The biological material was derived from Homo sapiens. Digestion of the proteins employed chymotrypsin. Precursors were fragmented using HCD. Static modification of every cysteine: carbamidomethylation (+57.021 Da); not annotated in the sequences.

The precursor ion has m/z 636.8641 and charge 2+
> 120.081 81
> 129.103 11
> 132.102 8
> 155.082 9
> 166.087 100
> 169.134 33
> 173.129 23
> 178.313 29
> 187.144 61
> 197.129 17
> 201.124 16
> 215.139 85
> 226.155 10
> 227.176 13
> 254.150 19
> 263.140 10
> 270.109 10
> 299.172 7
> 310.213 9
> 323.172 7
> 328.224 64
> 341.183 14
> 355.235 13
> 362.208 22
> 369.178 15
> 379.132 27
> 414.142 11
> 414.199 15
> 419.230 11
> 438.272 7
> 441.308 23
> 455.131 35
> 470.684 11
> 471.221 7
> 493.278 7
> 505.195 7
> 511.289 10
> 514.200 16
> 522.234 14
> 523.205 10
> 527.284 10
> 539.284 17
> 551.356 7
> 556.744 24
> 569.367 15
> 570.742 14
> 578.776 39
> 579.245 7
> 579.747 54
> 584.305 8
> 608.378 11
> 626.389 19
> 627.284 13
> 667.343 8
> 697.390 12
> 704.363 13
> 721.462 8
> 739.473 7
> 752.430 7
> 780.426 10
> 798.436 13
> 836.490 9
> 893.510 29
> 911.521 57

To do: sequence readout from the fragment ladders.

The precursor ion at m/z 636.8641 carries charge 2+, so its neutral mass is 1271.714 Da.

Reading the y ions from the C-terminus, with water plus a proton (19.018) as the start:
y1 166.087: +147.069 = F
y3 362.208: +196.121 = tentatively P + V, order unknown
y4 419.230: +57.022 = G
y? 704.363: +285.133 = tentatively E + R, or V + W, order unknown
MH+ exceeds the last y ion by 568.36, corresponding to a gap, not read here

Take a proton (1.007) as the start and read the b series from the N-terminus:
b2 215.139: +214.132 = tentatively L/I + T, order unknown
b3 328.224: +113.085 = L/I
b4 441.308: +113.084 = L/I
b5 569.367: +128.059 = Q
b6 626.389: +57.022 = G
b7 739.473: +113.084 = L/I
b9 911.521: +172.048 = tentatively D + G, order unknown
From the last b ion up to MH+ less water: 343.19 = a gap, not read here

Given the precursor mass, the b ion at 739.473 and the y ion at 419.230 break bonds that are 115.03 apart: D

Partial sequence: (214.132 Da)LLQGLDG(196.121 Da)F. Any L could be I.

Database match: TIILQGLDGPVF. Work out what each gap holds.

Gap 214.132 -> TI (214.132)
Gap 196.121 -> PV (196.121)
Calculated mass 1271.713 Da; observed 1271.714 Da.

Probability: 99%
Matched peaks: 120.08 [immonium F], 155.08 [int(GP)], 166.09 [y1], 187.14 [a2], 197.13 [b2-18], 215.14 [b2], 227.18 [int(II)], 254.15 [int(GPV)], 270.11 [int(DGP)], 299.17 [int(LQG)], 310.21 [b3-18], 328.22 [b3], 355.24 [int(ILQ)], 362.21 [y3], 369.18 [int(DGPV)], 414.20 [int(QGLD)], 419.23 [y4], 441.31 [b4], 551.36 [b5-18], 569.37 [b5], 608.38 [b6-18], 626.39 [b6], 704.36 [y7], 721.46 [b7-18], 739.47 [b7], 836.49 [b8-18], 893.51 [b9-18], 911.52 [b9]